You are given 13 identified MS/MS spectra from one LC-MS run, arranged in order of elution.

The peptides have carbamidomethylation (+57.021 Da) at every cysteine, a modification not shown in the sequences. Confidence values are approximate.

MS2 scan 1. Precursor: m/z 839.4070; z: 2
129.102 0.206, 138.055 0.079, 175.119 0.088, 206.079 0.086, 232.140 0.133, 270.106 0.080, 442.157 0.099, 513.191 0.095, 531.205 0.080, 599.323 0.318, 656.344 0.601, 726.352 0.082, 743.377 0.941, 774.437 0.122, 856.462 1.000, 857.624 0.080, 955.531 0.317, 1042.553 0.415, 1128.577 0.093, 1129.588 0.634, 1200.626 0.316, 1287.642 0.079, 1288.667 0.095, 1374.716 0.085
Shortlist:
* ESSSSASSVLSGPGNVGR, 99%
Molecular formula: C66H112N22O29
Order not fixed by the main ion series: E1-S4, P13-V16
Annotated peaks:
y1 175.119
y2 232.140
b6-H2O 531.205
y6 599.323
y7 656.344
y8-NH3 726.352
y8 743.377
y9 856.462
y10 955.531
y11 1042.553
y12 1129.588
y13 1200.626
y14 1287.642

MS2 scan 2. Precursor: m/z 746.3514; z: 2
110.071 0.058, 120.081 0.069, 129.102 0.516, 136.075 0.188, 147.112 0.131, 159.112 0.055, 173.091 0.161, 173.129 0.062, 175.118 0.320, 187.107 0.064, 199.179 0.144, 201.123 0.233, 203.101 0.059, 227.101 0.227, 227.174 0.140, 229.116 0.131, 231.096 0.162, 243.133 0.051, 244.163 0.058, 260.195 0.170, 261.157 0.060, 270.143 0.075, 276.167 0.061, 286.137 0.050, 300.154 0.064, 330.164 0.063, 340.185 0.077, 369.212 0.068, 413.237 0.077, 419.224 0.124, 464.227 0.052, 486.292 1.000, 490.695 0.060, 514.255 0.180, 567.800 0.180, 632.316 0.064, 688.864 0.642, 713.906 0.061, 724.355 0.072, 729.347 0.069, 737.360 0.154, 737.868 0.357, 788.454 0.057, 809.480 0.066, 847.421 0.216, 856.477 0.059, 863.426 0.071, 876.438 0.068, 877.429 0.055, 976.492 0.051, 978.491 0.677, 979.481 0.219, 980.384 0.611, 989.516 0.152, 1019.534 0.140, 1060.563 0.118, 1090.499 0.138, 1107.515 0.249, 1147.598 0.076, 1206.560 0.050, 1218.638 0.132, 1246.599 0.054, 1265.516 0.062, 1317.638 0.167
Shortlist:
* ILADVPCSGDGTMR, 90%
Molecular formula: C60H102N18O22S2
Order not fixed by the main ion series: A3-D4, P6-D10, G11-M13
Annotated peaks:
y1 175.118
a2 199.179
b2 227.174
b4 413.237
y4 464.227
y9^2+ 490.695
y9 980.384
y12 1265.516

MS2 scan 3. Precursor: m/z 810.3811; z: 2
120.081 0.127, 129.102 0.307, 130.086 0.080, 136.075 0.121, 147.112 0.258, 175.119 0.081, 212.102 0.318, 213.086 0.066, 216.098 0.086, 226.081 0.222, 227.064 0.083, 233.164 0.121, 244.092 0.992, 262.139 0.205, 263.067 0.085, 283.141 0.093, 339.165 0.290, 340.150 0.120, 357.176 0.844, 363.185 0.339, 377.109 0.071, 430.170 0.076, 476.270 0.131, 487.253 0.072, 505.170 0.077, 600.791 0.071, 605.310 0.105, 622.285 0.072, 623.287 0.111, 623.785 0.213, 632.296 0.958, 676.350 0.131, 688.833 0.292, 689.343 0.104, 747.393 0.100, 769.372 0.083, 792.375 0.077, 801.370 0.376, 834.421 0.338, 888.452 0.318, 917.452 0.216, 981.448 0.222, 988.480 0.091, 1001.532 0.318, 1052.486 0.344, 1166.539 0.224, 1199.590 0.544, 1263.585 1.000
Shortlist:
* QDLPNAM(ox)SAAELTDK, 99%
Molecular formula: C66H110N18O27S
Organism: Nasonia vitripennis
Order not fixed by the main ion series: Q1-D2
Annotated peaks:
y1-H2O 129.102
y1-NH3 130.086
y1 147.112
PN internal 212.102
a2 216.098
b2-H2O 226.081
b2-NH3 227.064
b2 244.092
y2 262.139
PNA internal 283.141
b3-H2O 339.165
b3-NH3 340.150
b3 357.176
y3 363.185
y4 476.270
y5 605.310
b6-NH3 622.285
y12-H2O^2+ 623.287
y12-NH3^2+ 623.785
y12^2+ 632.296
y6 676.350
y13^2+ 688.833
y7 747.393
p-H2O^2+ 801.370
y8 834.421
y9-CH4SO 917.452
y9 981.448
y10 1052.486
y11 1166.539
y12-CH4SO 1199.590
y12 1263.585
Further peaks fit a co-eluting peptide: M(ox)DNQLINSSLNTPR, 2+, precursor 809.90. Ions: y1 175.119, b2 263.067, b3 377.109, b4 505.170, y8 888.452, y9 1001.532

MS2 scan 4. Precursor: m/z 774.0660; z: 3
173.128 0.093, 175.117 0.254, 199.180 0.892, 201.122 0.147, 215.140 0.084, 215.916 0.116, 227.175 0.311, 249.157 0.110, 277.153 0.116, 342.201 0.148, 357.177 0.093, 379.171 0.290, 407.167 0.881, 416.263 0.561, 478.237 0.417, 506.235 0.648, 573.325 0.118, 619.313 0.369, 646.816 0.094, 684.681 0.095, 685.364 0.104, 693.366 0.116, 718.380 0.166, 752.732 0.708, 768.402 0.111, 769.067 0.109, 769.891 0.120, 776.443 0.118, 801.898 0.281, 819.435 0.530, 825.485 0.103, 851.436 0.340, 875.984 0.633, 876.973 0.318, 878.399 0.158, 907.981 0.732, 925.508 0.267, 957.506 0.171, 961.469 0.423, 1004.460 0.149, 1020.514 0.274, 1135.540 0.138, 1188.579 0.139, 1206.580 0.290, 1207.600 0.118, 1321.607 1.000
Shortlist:
* (pyro)-QSAHVIVM(ox)AATNRPNSIDGALR, 90%
Molecular formula: C97H162N32O32S
Organism: Nasonia vitripennis
Order not fixed by the main ion series: Q1-H4, M8-D18, G19-L21
Annotated peaks:
y1 175.117
IDGA internal 357.177
a4 379.171
b4 407.167
y4 416.263
a5 478.237
b5 506.235
b6 619.313
b7 718.380
p-CH4SO^3+ 752.732
p-NH3^3+ 768.402
y15^2+ 801.898
y16-CH4SO^2+ 819.435
y16^2+ 851.436
y17^2+ 907.981
y18-CH4SO^2+ 925.508
y18^2+ 957.506
Further peaks fit a co-eluting peptide: IIDADDESTIQSLK, 2+, precursor 774.39. Ions: b2 227.175, b3 342.201, y7 776.443, y9 1020.514, y10 1135.540, y11 1206.580, y12 1321.607

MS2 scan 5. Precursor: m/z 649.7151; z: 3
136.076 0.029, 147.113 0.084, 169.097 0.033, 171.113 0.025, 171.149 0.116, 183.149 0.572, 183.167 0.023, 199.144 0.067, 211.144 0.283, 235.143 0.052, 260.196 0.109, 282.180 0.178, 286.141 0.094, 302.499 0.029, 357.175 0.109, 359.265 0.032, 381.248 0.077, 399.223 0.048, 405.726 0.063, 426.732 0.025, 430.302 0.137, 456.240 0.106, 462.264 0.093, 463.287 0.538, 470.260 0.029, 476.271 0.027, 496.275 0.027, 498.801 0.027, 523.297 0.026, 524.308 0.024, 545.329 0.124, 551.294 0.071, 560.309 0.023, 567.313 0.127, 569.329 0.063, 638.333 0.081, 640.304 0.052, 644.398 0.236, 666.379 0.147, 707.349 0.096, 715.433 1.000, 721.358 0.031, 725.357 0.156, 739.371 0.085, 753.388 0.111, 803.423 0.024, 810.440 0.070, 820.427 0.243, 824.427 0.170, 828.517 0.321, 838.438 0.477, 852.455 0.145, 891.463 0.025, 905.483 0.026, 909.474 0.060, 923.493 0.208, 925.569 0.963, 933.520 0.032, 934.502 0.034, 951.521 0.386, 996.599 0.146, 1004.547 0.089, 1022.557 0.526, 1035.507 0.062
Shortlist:
* VVSQHSSLLAPIAVDAVLK, 99%
Molecular formula: C88H151N23O26
Organism: Nasonia vitripennis
Order not fixed by the main ion series: S3-H5
Annotated peaks:
y1 147.113
AP internal 169.097
AV internal 171.113
a2 171.149
PI-CO internal 183.149
b2 199.144
PI internal 211.144
y2 260.196
LAP internal 282.180
AVD internal 286.141
AVDA internal 357.175
y3 359.265
PIAV internal 381.248
IAVD internal 399.223
y4 430.302
y9^2+ 463.287
b9^2+ 476.271
PIAVD internal 496.275
y10^2+ 498.801
a5 523.297
y5 545.329
b5 551.294
b11^2+ 560.309
PIAVDA internal 567.313
b6 638.333
y6 644.398
b7-H2O 707.349
y7 715.433
b7 725.357
a8 810.440
b8-H2O 820.427
y8 828.517
b8 838.438
y9 925.569
b9-H2O 933.520
b9-NH3 934.502
b9 951.521
y10 996.599
b10-H2O 1004.547
b10 1022.557

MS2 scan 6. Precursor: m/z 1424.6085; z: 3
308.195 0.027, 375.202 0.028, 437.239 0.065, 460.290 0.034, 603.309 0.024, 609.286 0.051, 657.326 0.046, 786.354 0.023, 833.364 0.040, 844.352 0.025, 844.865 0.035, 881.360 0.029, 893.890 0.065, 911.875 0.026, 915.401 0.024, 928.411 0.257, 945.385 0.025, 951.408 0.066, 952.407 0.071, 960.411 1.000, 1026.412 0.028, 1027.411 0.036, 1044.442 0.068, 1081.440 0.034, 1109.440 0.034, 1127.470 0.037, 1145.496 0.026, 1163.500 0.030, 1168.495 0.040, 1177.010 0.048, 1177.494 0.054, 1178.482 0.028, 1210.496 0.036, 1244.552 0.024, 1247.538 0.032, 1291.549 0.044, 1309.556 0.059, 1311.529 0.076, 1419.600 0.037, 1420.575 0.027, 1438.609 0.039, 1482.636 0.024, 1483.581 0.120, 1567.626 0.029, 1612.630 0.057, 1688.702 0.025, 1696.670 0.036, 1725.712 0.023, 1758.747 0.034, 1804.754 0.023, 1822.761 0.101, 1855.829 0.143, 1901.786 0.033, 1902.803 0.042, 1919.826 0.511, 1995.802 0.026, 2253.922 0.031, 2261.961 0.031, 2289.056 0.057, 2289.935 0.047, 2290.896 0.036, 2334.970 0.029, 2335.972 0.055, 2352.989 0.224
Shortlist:
* LGLGFDDDEM(ox)TVEEEKADNEVPPLEGDTEEASRM(ox)EEVD, 99%
Molecular formula: C175H271N43O77S2
Organism: Nasonia vitripennis
Order not fixed by the main ion series: L1-D6, E9-M10, K16-D18, N19-E20, G26-D27, T28-E29, S32-D38
Annotated peaks:
PPL internal 308.195
GLGF internal 375.202
PPLE internal 437.239
b6 603.309
PPLEGD internal 609.286
b8 833.364
y7 881.360
y16^2+ 911.875
y17-CH4SO^2+ 928.411
y17-H2O^2+ 951.408
y8 952.407
y17^2+ 960.411
y9 1081.440
b10 1109.440
b20^2+ 1127.470
b21-NH3^2+ 1168.495
b21^2+ 1177.010
b11 1210.496
y11-CH4SO 1247.538
b12-H2O 1291.549
b12 1309.556
y11 1311.529
b13-H2O 1420.575
b13 1438.609
y13 1483.581
b14 1567.626
y14 1612.630
b15 1696.670
y15 1725.712
y16-H2O 1804.754
y16 1822.761
y17-H2O 1901.786
y17-NH3 1902.803
y17 1919.826
b20 2253.922
y20 2261.961
b21-H2O 2334.970
b21-NH3 2335.972
b21 2352.989

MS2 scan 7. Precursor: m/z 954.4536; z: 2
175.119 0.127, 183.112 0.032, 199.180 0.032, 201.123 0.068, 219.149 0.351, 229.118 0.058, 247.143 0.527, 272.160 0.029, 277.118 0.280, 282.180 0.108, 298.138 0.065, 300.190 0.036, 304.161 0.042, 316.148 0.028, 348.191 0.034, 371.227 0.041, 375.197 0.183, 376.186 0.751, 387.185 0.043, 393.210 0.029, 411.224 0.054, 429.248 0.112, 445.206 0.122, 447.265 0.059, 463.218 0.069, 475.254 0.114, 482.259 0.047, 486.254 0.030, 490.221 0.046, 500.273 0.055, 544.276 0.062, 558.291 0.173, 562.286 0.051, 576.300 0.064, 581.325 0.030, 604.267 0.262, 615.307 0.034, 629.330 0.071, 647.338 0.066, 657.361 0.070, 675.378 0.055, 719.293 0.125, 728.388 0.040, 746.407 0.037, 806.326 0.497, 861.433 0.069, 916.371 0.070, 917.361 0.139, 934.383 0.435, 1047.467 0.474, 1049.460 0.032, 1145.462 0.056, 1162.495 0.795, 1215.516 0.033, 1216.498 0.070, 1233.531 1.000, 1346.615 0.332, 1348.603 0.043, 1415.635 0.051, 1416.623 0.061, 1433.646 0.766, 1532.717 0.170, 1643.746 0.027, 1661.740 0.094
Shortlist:
* VFEVSLADLQSDNDAER, 99%
Molecular formula: C80H126N22O32
Organism: Nasonia vitripennis
Order not fixed by the main ion series: V1-F2
Annotated peaks:
y1 175.119
SL-H2O internal 183.112
SL internal 201.123
a2 219.149
EV internal 229.118
b2 247.143
SLA internal 272.160
FE internal 277.118
VSL-H2O internal 282.180
EVS-H2O internal 298.138
VSL internal 300.190
y2 304.161
EVS internal 316.148
a3 348.191
VSLA internal 371.227
y3 375.197
b3 376.186
SLAD internal 387.185
FEVS internal 463.218
b4 475.254
y4 490.221
b5-H2O 544.276
b5 562.286
y5 604.267
b6-H2O 657.361
y6 719.293
b7 746.407
y7 806.326
b8 861.433
y8-H2O 916.371
y8-NH3 917.361
y8 934.383
y9 1047.467
y10-NH3 1145.462
y10 1162.495
y11-H2O 1215.516
y11-NH3 1216.498
y11 1233.531
y12 1346.615
y13-H2O 1415.635
y13-NH3 1416.623
y13 1433.646
y14 1532.717
y15-H2O 1643.746

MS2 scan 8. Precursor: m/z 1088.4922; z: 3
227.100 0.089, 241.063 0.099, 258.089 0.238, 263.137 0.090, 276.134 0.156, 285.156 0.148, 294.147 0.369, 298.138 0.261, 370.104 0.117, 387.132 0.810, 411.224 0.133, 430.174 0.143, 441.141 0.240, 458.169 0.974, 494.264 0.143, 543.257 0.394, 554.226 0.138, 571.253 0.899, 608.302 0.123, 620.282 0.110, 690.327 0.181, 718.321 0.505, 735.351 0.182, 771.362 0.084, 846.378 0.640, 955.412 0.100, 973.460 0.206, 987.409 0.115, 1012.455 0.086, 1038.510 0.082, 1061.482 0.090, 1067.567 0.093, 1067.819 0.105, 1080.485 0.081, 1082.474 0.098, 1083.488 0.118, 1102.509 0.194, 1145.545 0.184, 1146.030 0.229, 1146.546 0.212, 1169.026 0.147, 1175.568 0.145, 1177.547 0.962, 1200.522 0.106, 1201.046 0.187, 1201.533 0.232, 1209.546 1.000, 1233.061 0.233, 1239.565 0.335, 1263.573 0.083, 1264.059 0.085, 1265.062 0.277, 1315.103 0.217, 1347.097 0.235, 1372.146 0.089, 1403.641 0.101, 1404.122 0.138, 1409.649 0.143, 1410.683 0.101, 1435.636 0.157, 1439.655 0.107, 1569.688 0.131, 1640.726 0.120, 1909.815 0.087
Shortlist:
* CPEALFQPSFLGM(ox)EACGIHETTYNSIM(ox)K, 99%
Molecular formula: C141H215N35O46S4
Organism: Nasonia vitripennis
Order not fixed by the main ion series: C1-P2, P8-F10, G12-E14, G17-I18, S25-I26, M27-K28
Annotated peaks:
PE internal 227.100
b2 258.089
y2-H2O 276.134
y2 294.147
PEA internal 298.138
b3 387.132
PEAL internal 411.224
a4 430.174
b4 458.169
y4 494.264
a5 543.257
b5 571.253
y5 608.302
y10^2+ 620.282
a6 690.327
b6 718.321
y6 771.362
b7 846.378
y8 973.460
y17^2+ 987.409
b9-H2O 1012.455
y9-CH4SO 1038.510
p-H2O^3+ 1082.474
y9 1102.509
y10-CH4SO 1175.568
b10 1177.547
y21-H2O^2+ 1200.522
y21-NH3^2+ 1201.046
y21^2+ 1209.546
y10 1239.565
y22-NH3^2+ 1265.062
y23-CH4SO^2+ 1315.103
y23^2+ 1347.097
y24^2+ 1403.641
y12 1409.649
y13 1569.688
y14 1640.726

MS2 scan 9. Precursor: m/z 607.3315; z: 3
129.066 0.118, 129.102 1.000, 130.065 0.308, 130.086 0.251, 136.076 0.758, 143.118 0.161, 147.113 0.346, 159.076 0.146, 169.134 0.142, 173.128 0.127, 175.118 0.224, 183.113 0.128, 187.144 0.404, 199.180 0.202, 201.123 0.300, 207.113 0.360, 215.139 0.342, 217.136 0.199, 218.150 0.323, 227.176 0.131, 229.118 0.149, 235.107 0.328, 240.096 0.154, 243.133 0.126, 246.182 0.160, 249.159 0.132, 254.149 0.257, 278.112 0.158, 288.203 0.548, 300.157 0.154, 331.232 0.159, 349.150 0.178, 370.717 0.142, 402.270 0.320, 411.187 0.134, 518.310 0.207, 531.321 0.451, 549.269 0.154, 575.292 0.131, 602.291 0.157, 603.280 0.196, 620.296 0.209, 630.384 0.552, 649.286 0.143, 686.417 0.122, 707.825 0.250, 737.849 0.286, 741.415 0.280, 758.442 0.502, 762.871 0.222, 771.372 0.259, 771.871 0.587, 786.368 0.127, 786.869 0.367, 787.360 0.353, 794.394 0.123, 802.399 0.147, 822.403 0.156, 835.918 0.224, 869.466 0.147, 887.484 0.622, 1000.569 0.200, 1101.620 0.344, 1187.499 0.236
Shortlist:
* ASLYNAVTLEQVEALAK, 99%
Molecular formula: C81H134N20O27
Organism: Nasonia vitripennis
Order not fixed by the main ion series: A1-S2, L3-N5
Annotated peaks:
y1-H2O 129.102
y1-NH3 130.086
imm Y 136.076
y1 147.113
b2 159.076
TL-CO internal 187.144
y2-NH3 201.123
TL internal 215.139
y2 218.150
VE internal 229.118
LE internal 243.133
b3-H2O 254.149
YN internal 278.112
VEA internal 300.157
y3 331.232
YNA internal 349.150
y7-H2O^2+ 370.717
y4 402.270
y5 531.321
b5 549.269
b6-H2O 602.291
b6-NH3 603.280
b6 620.296
y6 630.384
y7-NH3 741.415
y7 758.442
b8-H2O 802.399
y8-H2O 869.466
y8 887.484
y9 1000.569
y10 1101.620

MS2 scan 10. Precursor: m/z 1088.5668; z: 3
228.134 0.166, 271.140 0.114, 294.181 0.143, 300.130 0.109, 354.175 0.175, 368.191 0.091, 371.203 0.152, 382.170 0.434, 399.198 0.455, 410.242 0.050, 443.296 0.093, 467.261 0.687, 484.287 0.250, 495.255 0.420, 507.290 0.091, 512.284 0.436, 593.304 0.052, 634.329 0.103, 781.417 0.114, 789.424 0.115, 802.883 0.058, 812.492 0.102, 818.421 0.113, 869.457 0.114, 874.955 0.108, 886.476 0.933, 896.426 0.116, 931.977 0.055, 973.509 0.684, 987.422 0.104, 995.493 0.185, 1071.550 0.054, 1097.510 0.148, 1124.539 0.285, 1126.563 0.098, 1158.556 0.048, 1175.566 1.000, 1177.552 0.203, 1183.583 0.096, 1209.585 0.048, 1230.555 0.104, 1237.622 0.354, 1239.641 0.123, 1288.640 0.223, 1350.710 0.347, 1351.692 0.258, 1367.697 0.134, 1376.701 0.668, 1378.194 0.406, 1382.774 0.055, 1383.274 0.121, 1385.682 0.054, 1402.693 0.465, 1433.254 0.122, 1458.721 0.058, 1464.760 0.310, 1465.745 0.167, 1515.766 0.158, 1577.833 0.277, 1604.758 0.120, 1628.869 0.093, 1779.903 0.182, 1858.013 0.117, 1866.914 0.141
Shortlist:
* GAGNVIPGGATLHFDVELINISDSPPNANVFK, 90%
Molecular formula: C146H227N39O46
Order not fixed by the main ion series: G1-N4, P7-E17, S22-D23, P26-A28, N29-V30, F31-K32
Annotated peaks:
IN internal 228.134
GNV internal 271.140
y2 294.181
b4 300.130
a5 371.203
b5-NH3 382.170
b5 399.198
a6 484.287
b6-NH3 495.255
y4 507.290
b6 512.284
PPNANV internal 593.304
y7 789.424
y8-NH3 869.457
b18^2+ 874.955
y8 886.476
y9 973.509
y11 1175.566
y12 1288.640
y26-H2O^2+ 1367.697
y26^2+ 1376.701
y13-NH3 1385.682
y13 1402.693
y27^2+ 1433.254
y14 1515.766
y15 1628.869

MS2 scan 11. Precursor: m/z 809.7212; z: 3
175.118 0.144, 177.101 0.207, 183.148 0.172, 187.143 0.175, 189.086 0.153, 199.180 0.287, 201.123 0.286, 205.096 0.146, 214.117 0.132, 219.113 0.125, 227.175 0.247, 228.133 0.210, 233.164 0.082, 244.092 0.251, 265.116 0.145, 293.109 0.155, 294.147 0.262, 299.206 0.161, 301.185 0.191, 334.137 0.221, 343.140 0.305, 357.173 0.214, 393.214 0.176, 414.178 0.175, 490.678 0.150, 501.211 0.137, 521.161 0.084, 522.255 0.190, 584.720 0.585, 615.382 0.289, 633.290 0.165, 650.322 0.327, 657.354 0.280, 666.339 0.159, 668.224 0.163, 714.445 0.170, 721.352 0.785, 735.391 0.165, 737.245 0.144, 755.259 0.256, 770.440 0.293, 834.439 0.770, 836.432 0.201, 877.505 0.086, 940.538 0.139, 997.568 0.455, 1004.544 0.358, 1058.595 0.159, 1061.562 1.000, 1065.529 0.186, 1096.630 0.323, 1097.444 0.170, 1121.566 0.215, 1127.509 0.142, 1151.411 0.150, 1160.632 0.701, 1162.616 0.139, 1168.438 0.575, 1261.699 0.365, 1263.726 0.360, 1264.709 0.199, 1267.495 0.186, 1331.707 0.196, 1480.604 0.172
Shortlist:
* TSCGDFSPMNAVVGGIIAQEVM(ox)K, 90%
Molecular formula: C102H167N27O35S3
Organism: Nasonia vitripennis
Order not fixed by the main ion series: T1-S2, C3-D5, P8-A11, M22-K23
Annotated peaks:
b2 189.086
II-CO internal 199.180
VGG internal 214.117
II internal 227.175
GGI internal 228.133
y2 294.147
PMN internal 343.140
QEV internal 357.173
y3 393.214
PMNA internal 414.178
b5 521.161
y4 522.255
y5-NH3 633.290
y5 650.322
y13-NH3^2+ 657.354
b6 668.224
y6 721.352
b7-H2O 737.245
b7 755.259
y7-CH4SO 770.440
y7 834.439
y9-CH4SO 940.538
y10-CH4SO 997.568
y9 1004.544
y10 1061.562
y11-CH4SO 1096.630
b11-NH3 1151.411
y11 1160.632
b11 1168.438
b12 1267.495
b15 1480.604

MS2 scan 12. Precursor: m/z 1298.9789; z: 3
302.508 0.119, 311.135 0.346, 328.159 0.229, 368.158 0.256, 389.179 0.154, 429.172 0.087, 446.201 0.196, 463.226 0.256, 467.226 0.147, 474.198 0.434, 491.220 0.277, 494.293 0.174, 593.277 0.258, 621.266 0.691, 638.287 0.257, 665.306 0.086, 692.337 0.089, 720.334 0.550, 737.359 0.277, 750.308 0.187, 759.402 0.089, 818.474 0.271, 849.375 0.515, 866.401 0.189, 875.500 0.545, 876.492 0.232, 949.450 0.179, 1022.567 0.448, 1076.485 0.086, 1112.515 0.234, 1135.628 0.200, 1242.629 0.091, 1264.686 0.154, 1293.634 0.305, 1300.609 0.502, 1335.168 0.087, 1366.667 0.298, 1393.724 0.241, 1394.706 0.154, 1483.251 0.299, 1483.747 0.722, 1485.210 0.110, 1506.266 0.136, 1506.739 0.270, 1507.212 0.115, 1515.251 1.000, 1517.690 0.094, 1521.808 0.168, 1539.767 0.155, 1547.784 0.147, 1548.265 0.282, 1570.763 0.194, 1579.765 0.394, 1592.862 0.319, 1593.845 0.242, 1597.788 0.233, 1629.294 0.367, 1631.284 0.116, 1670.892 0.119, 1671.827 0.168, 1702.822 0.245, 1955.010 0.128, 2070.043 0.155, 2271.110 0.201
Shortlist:
* GNVGYFVEPTVFTNVSDDM(ox)TIAKEEIFGPVQSIFK, 90%
Molecular formula: C178H268N40O56S
Organism: Nasonia vitripennis
Order not fixed by the main ion series: G1-G4, P9-V11, F12-T13, N14-V15, S16-I21, P29-Q31, S32-K35
Annotated peaks:
b4-NH3 311.135
b4 328.159
GYF internal 368.158
a5 463.226
VGYF internal 467.226
b5-NH3 474.198
b5 491.220
y4 494.293
b6-NH3 621.266
b6 638.287
b7-NH3 720.334
b7 737.359
y7 818.474
b8-NH3 849.375
b8 866.401
y8 875.500
y9 1022.567
y10 1135.628
y22^2+ 1242.629
y11 1264.686
y24^2+ 1366.667
y12 1393.724
y27-CH4SO^2+ 1483.251
y27-CH4SO^2+ 13C 1483.747
y27-H2O^2+ 1506.266
y27-NH3^2+ 1506.739
y27^2+ 1515.251
y13 1521.808
y28-H2O^2+ 1570.763
y28^2+ 1579.765
y14 1592.862
y29^2+ 1629.294
y30^2+ 1702.822
y20 2271.110

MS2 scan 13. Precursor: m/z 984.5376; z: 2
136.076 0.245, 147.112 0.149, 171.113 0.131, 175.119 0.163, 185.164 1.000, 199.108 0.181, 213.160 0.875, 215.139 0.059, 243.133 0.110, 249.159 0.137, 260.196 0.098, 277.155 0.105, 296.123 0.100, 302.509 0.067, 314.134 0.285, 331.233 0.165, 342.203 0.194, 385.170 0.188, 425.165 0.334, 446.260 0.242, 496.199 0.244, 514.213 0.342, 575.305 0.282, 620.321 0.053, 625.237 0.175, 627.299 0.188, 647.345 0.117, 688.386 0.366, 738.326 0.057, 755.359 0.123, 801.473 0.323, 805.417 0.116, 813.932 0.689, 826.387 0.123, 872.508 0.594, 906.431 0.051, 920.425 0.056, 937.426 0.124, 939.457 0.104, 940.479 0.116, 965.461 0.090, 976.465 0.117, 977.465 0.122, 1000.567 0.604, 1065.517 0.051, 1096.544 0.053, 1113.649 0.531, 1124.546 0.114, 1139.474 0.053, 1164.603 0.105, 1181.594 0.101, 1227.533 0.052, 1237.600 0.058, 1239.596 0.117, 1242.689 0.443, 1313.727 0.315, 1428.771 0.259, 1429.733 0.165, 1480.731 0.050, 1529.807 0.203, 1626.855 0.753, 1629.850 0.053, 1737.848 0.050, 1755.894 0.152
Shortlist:
* VIEPTDAELQALLEDALK, 90%
Molecular formula: C87H146N20O31
Organism: Nasonia vitripennis
Order not fixed by the main ion series: V1-I2, T5-D6
Annotated peaks:
y1 147.112
PT-CO internal 171.113
a2 185.164
PT internal 199.108
b2 213.160
IE-CO internal 215.139
IE internal 243.133
y2 260.196
PTD-H2O internal 296.123
PTD internal 314.134
y3 331.233
b3 342.203
PTDA internal 385.170
y4 446.260
PTDAE internal 514.213
y5 575.305
PTDAEL internal 627.299
y6 688.386
y7 801.473
y15-NH3^2+ 805.417
y15^2+ 813.932
y8 872.508
y9 1000.567
b10 1096.544
y10 1113.649
y11 1242.689
y12 1313.727
y14 1529.807
y15 1626.855
y16 1755.894

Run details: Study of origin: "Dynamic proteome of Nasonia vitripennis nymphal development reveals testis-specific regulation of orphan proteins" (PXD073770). Source organism: Nasonia vitripennis. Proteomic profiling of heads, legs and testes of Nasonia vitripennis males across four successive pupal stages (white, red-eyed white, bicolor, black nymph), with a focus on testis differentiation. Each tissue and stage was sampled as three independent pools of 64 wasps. Enzymatic digestion was performed using trypsin. MS/MS acquired on Q Exactive HF.